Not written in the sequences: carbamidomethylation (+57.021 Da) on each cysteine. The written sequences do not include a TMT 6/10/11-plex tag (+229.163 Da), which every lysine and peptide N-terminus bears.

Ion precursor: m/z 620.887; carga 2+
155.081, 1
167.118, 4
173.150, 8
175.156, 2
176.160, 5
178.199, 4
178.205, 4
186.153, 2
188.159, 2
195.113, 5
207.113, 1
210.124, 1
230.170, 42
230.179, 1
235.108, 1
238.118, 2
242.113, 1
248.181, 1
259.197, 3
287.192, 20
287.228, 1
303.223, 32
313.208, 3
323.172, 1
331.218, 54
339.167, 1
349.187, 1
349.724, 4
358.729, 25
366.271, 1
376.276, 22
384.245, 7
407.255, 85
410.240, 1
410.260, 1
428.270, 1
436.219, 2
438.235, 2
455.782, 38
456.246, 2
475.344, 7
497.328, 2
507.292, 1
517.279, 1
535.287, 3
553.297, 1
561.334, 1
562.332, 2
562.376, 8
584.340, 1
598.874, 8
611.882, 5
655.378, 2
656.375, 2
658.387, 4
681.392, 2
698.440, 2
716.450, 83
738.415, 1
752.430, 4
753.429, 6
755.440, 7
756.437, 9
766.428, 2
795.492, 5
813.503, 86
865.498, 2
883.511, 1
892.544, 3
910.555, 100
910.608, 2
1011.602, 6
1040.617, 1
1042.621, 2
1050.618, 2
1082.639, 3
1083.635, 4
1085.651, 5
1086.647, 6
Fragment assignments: 376.276: y1+ | 475.344: y2+ | 562.376: y3+ | 716.450: y5+ | 358.729: y5++ | 813.503: y6+ | 407.255: y6++ | 910.555: y7+ | 455.782: y7++ | 331.218: b1+ | 428.270: b2+ | 766.428: b6+ | 865.498: b7+ | 698.440: y5-H2O+ | 349.724: y5-H2O++ | 795.492: y6-H2O+ | 892.544: y7-H2O+ | 410.260: b2-H2O+ | 303.223: a1+ | 497.328: a3+ | 611.882: parent-H2O++ | 155.081: int PG | 167.118: int PP-CO | 195.113: int PP | 242.113: int PGS | 339.167: int PPGS | 349.187: int PPPG | 436.219: int PPPGS | 438.235: int PPGSV | 535.287: int PPPGSV | 230.170: intact tag
Likeliest peptide: TPPPGSVK 99%
Modifications: only the fixed ones; Molecular formula: C51[13C]8H99N11[15N]2O15; Theoretical neutral mass: 1239.7593 Da; Share of listed intensity explained: 80%; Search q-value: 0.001; From protein: Secretory carrier-associated membrane protein 1 (Scamp1, Q8K021); Location: 45-52; Precursor neutral mass: 1239.759 Da; Order not fixed by the main ion series: P4-G5

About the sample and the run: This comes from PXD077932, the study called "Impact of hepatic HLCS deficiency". The sample analysed here came from Mus musculus. Experimental condition: run type: fraction series; material: liver; genotype: Hlcs floxed; time: 24 h fasted; tmt mix: eGFP-injected control and iCre-injected Hlcs liver knockout; fraction: 3. The digesting enzyme was trypsin. Acquisition details: instrument Orbitrap Fusion Lumos, fragmentation HCD.